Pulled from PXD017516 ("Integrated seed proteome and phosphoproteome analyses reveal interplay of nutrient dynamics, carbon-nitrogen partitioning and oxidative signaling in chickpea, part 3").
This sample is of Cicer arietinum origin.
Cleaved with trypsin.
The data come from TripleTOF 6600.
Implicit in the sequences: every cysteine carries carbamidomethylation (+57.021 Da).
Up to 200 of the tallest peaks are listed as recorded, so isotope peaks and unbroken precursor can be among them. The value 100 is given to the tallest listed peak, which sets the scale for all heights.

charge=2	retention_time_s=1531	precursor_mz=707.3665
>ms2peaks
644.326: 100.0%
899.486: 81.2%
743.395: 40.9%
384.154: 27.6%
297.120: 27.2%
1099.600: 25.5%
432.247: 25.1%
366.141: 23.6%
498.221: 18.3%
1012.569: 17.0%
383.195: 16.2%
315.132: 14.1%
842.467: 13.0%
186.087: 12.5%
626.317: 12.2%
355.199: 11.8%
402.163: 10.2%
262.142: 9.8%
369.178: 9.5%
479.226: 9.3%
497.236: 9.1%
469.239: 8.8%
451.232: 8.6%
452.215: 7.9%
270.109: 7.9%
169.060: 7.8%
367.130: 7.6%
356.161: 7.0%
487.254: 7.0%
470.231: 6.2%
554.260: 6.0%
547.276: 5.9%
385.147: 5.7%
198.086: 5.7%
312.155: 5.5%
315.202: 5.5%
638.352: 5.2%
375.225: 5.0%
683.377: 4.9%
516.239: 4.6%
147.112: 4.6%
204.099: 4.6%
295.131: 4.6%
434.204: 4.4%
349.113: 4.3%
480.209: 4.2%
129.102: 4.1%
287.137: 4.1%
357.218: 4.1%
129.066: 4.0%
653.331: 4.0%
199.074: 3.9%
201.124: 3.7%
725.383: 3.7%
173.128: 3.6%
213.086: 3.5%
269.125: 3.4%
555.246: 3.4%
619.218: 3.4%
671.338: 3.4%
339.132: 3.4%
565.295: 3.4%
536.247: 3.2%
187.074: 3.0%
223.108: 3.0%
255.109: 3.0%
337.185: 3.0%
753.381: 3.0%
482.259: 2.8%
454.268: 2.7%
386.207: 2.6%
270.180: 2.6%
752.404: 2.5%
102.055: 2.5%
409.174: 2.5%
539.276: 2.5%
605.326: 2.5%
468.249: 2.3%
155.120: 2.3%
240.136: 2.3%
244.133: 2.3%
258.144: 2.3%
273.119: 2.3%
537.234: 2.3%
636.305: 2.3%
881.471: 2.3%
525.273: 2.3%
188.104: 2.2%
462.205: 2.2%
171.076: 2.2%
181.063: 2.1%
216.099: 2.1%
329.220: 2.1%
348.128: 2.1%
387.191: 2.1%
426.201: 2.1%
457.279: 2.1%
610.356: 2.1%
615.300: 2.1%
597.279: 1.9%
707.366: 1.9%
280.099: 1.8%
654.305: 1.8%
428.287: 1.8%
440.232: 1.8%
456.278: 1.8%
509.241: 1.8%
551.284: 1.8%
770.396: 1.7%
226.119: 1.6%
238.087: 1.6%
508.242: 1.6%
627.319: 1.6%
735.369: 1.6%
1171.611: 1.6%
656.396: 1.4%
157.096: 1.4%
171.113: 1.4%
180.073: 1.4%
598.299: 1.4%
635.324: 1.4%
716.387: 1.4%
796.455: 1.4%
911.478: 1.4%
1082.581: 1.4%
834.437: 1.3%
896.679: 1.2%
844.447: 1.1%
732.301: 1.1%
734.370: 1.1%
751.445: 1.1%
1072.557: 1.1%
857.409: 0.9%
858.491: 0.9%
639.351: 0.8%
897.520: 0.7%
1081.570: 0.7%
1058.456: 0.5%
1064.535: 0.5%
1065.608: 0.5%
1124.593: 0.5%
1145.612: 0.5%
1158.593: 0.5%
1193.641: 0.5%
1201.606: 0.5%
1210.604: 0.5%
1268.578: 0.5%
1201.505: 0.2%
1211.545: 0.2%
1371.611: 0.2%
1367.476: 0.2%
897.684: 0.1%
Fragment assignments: y1 +K at 147.112 | y2 +D at 262.142 | y3 +I at 375.225 | y4 +G at 432.247 | y5 +D at 547.276 | y6 +P at 644.326 | y7 +V at 743.395 | y8 +V at 842.467 | y9 +G at 899.486 | y10 +I at 1012.569 | y11 +S at 1099.600 | b2 +EG at 187.074 | b3 +Q at 315.132 | b4 +S at 402.163 | b7 +IGV at 671.338 | b8 +V at 770.396 | y1-18 at 129.102 | y2-18 at 244.133 | y3-18 at 357.218 | y6-18 at 626.317 | y7-18 at 725.383 | y9-18 at 881.471 | y11-17 at 1082.581 | y12-18^2 at 605.326 | b2-18 at 169.060 | b3-18 at 297.120 | b4-18 at 384.154 | b5-18 at 497.236 | b5-17 at 498.221 | b6-18 at 554.260 | b6-17 at 555.246 | b7-18 at 653.331 | b7-17 at 654.305 | b8-18 at 752.404 | b8-17 at 753.381 | a1 at 102.055 | a3 at 287.137 | precursor^2 at 707.366 | int(IG) at 171.113 | int(SI-28) at 173.128 | int(GQ) at 186.087 | int(QS-28) at 188.104 | int(QS-18) at 198.086 | int(SI) at 201.124 | int(PD) at 213.086 | int(QS) at 216.099 | int(SIG-18) at 240.136 | int(GQS-18) at 255.109 | int(SIG) at 258.144 | int(PDG) at 270.109 | int(IGV) at 270.180 | int(GQS) at 273.119 | int(VPD) at 312.155 | int(VPDG) at 369.178 | int(PDGI) at 383.195 | int(GQSI) at 386.207 | y6-18 iso1 at 627.319
Rank 1: EGQSIGVVPDGIDK, high, 99%
PTMs: none
Calculated monoisotopic mass: 1412.7147 Da
Matched intensity: 69%
Backbone bonds with an ion: 12 of 13
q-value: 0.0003
From protein: Ferredoxin--NADP reductase, chloroplastic (LOC101503587, A0A1S2YZ00)
Location: 122-135
Protein's organism: Cicer arietinum
Precursor neutral mass: 1412.718 Da
Stretches of unproven order: E1-G2